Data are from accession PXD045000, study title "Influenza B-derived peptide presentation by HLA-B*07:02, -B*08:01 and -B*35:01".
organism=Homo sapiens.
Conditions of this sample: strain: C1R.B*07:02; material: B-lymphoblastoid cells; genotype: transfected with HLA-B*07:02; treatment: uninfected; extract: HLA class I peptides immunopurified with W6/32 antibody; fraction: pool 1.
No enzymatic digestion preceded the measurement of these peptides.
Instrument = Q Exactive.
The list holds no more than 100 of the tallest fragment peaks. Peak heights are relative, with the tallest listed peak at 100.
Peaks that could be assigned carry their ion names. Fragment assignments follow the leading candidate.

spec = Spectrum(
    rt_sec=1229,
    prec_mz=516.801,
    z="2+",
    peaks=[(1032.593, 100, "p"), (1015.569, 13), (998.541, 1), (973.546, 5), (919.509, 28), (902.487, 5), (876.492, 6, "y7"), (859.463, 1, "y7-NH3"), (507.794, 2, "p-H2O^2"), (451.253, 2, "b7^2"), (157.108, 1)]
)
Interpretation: RPFEKSRL
Confidence: 0.90
Calculated mass: 1031.5876 Da | Share of listed intensity explained: 67% | Cleavages seen: 2 of 7 | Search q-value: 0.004 | From protein: Small ribosomal subunit protein uS4 (RPS9, P46781) | Residues: 18-25 | Neutral mass: 1031.587 Da | Residues the ladder does not order: P2-R7